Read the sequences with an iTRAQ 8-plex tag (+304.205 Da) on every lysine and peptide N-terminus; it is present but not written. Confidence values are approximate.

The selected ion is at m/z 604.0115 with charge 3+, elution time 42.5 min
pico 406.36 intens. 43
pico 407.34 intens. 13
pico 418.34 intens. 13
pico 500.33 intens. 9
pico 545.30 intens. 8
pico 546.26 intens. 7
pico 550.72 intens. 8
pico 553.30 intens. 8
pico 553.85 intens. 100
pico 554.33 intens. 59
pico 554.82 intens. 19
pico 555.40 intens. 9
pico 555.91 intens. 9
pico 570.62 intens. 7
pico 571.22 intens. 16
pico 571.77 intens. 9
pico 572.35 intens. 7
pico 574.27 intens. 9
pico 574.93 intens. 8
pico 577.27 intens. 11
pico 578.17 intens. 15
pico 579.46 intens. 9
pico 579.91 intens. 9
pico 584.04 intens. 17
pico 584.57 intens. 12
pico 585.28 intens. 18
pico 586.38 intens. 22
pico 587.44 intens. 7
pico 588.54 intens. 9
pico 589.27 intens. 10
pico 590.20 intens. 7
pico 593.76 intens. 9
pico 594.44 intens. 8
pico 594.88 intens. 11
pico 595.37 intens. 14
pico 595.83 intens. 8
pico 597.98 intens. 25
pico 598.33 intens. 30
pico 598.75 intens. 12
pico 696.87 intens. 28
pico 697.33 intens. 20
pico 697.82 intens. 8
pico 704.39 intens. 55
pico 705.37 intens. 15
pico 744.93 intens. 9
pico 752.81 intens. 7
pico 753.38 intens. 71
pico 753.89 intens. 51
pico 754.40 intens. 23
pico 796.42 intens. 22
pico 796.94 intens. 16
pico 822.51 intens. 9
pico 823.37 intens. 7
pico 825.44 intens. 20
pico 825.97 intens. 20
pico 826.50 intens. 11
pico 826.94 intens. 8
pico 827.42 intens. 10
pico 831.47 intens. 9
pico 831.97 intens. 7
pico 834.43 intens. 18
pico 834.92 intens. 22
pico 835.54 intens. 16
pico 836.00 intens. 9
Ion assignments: b1 (418.34), y6++ (553.85), b3 (589.27), precursor-H2O+++ (598.33), y9++ (696.87), b4 (704.39), b4 isotope (705.37), y4 (822.51)
Best candidate: LGNDFHTNKR [highly likely, 85%]
Modifications: only the fixed ones | Monoisotopic mass: 1809.0107 Da | Backbone bonds with an ion: 4 of 9 | Precursor neutral mass: 1809.013 Da | Stretches of unproven order: G2-N3, F5-H6, T7-R10

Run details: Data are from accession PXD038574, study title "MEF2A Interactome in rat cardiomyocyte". Source species: Rattus norvegicus. Experimental condition: strain: Sprague Dawley; material: primary neonatal cardiomyocytes; treatment: anti-Flag immunoprecipitation; medium: DMEM/F12 with 10% fetal bovine serum; mixed conditions: 3 Flag-MEF2A transfected and 3 non-transfected control IPs. Proteolysis: trypsin. Run on Orbitrap Fusion, fragmented with CID. The fragment scans are low resolution (about ±0.5 m/z).